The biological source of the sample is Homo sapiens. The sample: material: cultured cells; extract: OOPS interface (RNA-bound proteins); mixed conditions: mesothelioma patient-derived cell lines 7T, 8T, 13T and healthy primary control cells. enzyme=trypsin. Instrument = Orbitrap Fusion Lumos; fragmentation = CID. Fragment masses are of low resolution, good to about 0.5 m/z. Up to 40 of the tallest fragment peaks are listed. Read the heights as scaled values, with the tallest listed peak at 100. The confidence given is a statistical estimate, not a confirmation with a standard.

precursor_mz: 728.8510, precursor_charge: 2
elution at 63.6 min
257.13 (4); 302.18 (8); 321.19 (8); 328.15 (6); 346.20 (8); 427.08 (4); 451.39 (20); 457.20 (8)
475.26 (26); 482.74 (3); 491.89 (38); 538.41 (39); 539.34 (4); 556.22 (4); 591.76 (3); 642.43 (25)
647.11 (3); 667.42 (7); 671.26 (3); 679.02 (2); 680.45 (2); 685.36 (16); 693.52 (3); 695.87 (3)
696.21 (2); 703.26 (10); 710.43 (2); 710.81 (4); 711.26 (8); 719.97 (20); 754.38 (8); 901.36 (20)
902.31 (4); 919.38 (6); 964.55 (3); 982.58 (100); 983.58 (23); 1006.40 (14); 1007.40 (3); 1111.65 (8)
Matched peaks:
ion	m/z
y1 +K(+304.21)	451.39
y2 +S	538.41
y3 +E	667.42
y4 +S	754.38
y6 +PM	982.58
y6(2+)	491.89
y7 +E	1111.65
y9(2+) +TA	642.43
b3 +(+42.01)-MTA	346.20
b4 +E	475.26
b6 +PM	703.26
b8 +SE	919.38
b9 +S	1006.40
y6-H2O	964.55
b2-H2O	257.13
b3-H2O	328.15
b4-H2O	457.20
b6-H2O	685.36
b8-H2O	901.36
prec-H2O(2+)	719.97
y2 M+1	539.34
b8-H2O M+1	902.31
y6 M+1	983.58
b9 M+1	1007.40
Peptide: (+42.01)-MTAEPMSESK(+304.21) (99%)
Formula: C54[13C]7H102N12[15N]2O22S2 | Calculated monoisotopic mass: 1455.6910 Da | Error: -2.4 ppm | Backbone bonds with an ion: 7 of 9 | Neutral mass: 1455.687 Da